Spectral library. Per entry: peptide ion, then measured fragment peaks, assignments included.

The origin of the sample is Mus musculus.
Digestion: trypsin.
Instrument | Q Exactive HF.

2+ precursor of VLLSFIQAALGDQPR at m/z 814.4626
mz: 120.081, int: 962 <F immonium> / mz: 136.076, int: 104 / mz: 169.097, int: 81 / mz: 175.120, int: 253 <y1+> /
mz: 183.150, int: 369 / mz: 185.129, int: 90 <AL internal> / mz: 185.165, int: 850 <a2+> / mz: 201.123, int: 85 <LS internal> /
mz: 211.144, int: 323 / mz: 213.160, int: 999 <b2+> / mz: 235.109, int: 271 <SF internal> / mz: 242.151, int: 93 <IQ internal> /
mz: 244.166, int: 195 / mz: 255.145, int: 209 <y2-NH3+> / mz: 272.172, int: 458 <y2+> / mz: 282.183, int: 207 /
mz: 302.113, int: 299 / mz: 315.208, int: 76 / mz: 316.167, int: 122 / mz: 326.172, int: 189 /
mz: 330.182, int: 283 <LSF-H2O internal> / mz: 332.160, int: 87 / mz: 348.191, int: 299 <LSF internal> / mz: 382.220, int: 116 <y3-H2O+> /
mz: 400.232, int: 877 <y3+> / mz: 403.199, int: 403 / mz: 429.247, int: 148 / mz: 461.272, int: 72 /
mz: 502.269, int: 120 / mz: 572.280, int: 604 <y5+> / mz: 685.366, int: 366 <y6+> / mz: 745.431, int: 102 /
mz: 756.400, int: 660 <y7+> / mz: 827.441, int: 937 <y8+> / mz: 937.473, int: 79 / mz: 938.477, int: 575 <y9-NH3+> /
mz: 955.499, int: 609 <y9+> / mz: 1068.580, int: 479 <y10+> / mz: 1216.665, int: 144 / mz: 1303.684, int: 601
Probability correct: 0.99

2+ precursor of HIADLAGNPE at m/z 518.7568
mz: 110.072, int: 213 <H immonium> / mz: 120.081, int: 79 / mz: 127.051, int: 30 / mz: 129.102, int: 25 /
mz: 130.050, int: 20 <y1-H2O+> / mz: 136.076, int: 21 / mz: 148.060, int: 47 <y1+> / mz: 168.066, int: 32 /
mz: 175.119, int: 28 / mz: 178.134, int: 50 / mz: 215.244, int: 27 / mz: 223.155, int: 303 <a2+> /
mz: 227.103, int: 84 <y2-H2O+> / mz: 245.113, int: 999 <y2+> / mz: 251.150, int: 216 <b2+> / mz: 281.051, int: 37 /
mz: 281.115, int: 12 / mz: 299.063, int: 14 / mz: 300.156, int: 49 <IAD internal> / mz: 302.112, int: 19 /
mz: 303.145, int: 13 / mz: 304.178, int: 93 <b3-H2O+> / mz: 309.129, int: 12 / mz: 322.188, int: 40 <b3+> /
mz: 325.102, int: 45 / mz: 343.135, int: 13 / mz: 419.205, int: 42 <b4-H2O+> / mz: 437.213, int: 172 <b4+> /
mz: 508.255, int: 29 / mz: 522.303, int: 59 <a5+> / mz: 550.300, int: 130 <b5+> / mz: 565.272, int: 14 /
mz: 593.341, int: 16 <a6+> / mz: 621.335, int: 71 <b6+> / mz: 650.365, int: 12 <a7+> / mz: 678.359, int: 58 <b7+> /
mz: 679.328, int: 17 / mz: 747.379, int: 48 / mz: 792.407, int: 19 <b8+> / mz: 793.393, int: 14
Probability correct: 0.99

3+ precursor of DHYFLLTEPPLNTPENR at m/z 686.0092
mz: 102.055, int: 105 <E immonium> / mz: 110.072, int: 90 <H immonium> / mz: 120.081, int: 145 <F immonium> / mz: 129.103, int: 61 /
mz: 136.076, int: 120 <Y immonium> / mz: 148.061, int: 103 / mz: 171.150, int: 65 / mz: 175.119, int: 114 <y1+> /
mz: 183.150, int: 243 <PL-CO internal> / mz: 197.128, int: 65 / mz: 199.144, int: 66 / mz: 199.181, int: 78 <LL-CO internal> /
mz: 201.123, int: 70 / mz: 211.144, int: 108 <PL internal> / mz: 227.175, int: 138 <LL internal> / mz: 235.089, int: 61 /
mz: 253.093, int: 382 <b2+> / mz: 272.135, int: 66 <y2-NH3+> / mz: 289.162, int: 226 <y2+> / mz: 325.188, int: 65 <PLN internal> /
mz: 340.260, int: 85 / mz: 398.145, int: 62 <b3-H2O+> / mz: 416.156, int: 565 <b3+> / mz: 422.238, int: 72 <PPLN internal> /
mz: 498.235, int: 58 <y4-NH3+> / mz: 515.257, int: 352 <y4+> / mz: 545.213, int: 59 <b4-H2O+> / mz: 563.224, int: 399 <b4+> /
mz: 616.305, int: 162 <y5+> / mz: 648.319, int: 71 <a5+> / mz: 676.309, int: 420 <b5+> / mz: 712.342, int: 77 <y6-H2O+> /
mz: 713.324, int: 128 <y6-NH3+> / mz: 730.347, int: 568 <y6+> / mz: 789.393, int: 132 <b6+> / mz: 843.432, int: 286 <y7+> /
mz: 872.432, int: 106 <b7-H2O+> / mz: 922.473, int: 166 <y8-H2O+> / mz: 940.483, int: 836 <y8+> / mz: 1037.541, int: 999 <y9+>
Probability correct: 0.99